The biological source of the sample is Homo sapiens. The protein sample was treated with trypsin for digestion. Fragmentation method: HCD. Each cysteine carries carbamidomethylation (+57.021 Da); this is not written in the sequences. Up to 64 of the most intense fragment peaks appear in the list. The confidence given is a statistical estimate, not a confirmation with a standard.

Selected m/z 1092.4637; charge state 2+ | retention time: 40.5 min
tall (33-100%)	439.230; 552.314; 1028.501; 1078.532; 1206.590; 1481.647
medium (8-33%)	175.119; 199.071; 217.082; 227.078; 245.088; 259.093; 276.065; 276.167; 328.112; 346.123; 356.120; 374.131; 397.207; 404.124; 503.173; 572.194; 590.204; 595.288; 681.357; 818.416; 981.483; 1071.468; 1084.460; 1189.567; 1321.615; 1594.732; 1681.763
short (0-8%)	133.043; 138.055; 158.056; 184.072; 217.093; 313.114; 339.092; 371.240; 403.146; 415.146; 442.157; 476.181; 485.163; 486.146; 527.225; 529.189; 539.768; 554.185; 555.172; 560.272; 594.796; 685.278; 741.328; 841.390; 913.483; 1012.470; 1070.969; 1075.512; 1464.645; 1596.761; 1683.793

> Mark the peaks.
| m/z | ion |
|---|---|
| 133.043 | imm. C(cam) |
| 158.056 | b2 |
| 175.119 | y1 |
| 199.071 | int(SE-H2O) |
| 217.082 | int(SE) |
| 217.093 | a3 |
| 227.078 | b3-H2O |
| 245.088 | b3 |
| 259.093 | int(EE) |
| 276.065 | int(CD) |
| 276.167 | y2 |
| 328.112 | int(SEE-H2O) |
| 346.123 | int(SEE) |
| 356.120 | b4-H2O |
| 374.131 | b4 |
| 403.146 | int(GSEE) |
| 404.124 | int(CDQ) |
| 439.230 | y3 |
| 476.181 | int(SLCD) |
| 485.163 | b5-H2O |
| 503.173 | b5 |
| 527.225 | int(PYHE) |
| 552.314 | y4 |
| 572.194 | b6-H2O |
| 590.204 | b6 |
| 594.796 | y9-H2O²⁺ |
| 595.288 | y9-NH3²⁺ |
| 681.357 | y5 |
| 685.278 | b7-H2O |
| 741.328 | y11²⁺ |
| 818.416 | y6 |
| 841.390 | y13²⁺ |
| 981.483 | y7 |
| 1078.532 | y8 |
| 1189.567 | y9-NH3 |
| 1206.590 | y9 |
| 1321.615 | y10 |
| 1481.647 | y11 |
| 1594.732 | y12 |
| 1681.763 | y13 |

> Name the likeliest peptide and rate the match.
[Carbamyl]-GGSEESLCDQPYHEIYTR [secure]